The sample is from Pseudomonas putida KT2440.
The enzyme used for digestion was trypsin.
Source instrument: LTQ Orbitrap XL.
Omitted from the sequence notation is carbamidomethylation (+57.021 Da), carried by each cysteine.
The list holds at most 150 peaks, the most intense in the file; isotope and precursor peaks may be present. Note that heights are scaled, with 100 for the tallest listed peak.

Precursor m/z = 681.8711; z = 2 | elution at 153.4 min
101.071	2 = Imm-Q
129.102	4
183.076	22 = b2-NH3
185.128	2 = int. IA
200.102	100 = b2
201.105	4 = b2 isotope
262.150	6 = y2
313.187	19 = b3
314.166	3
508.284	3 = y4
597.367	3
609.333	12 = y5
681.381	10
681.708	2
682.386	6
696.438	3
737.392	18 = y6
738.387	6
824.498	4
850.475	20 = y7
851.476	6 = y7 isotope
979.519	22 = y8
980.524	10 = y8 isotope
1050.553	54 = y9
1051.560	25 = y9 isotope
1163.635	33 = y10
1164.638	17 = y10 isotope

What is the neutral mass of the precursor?
The value is 1361.728 Da, the product of (m/z − 1.00728) and 2.

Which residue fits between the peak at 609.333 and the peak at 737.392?
The two peaks differ by 128.059; this matches glutamine (Q), residue mass 128.059.

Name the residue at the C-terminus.
The residue is arginine (R).

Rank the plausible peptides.
#1 AQIAELQTFVSR, 99%

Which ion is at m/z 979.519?
m/z 979.519 is due to y8, that is, the last 8 residues (ELQTFVSR), charge 1+.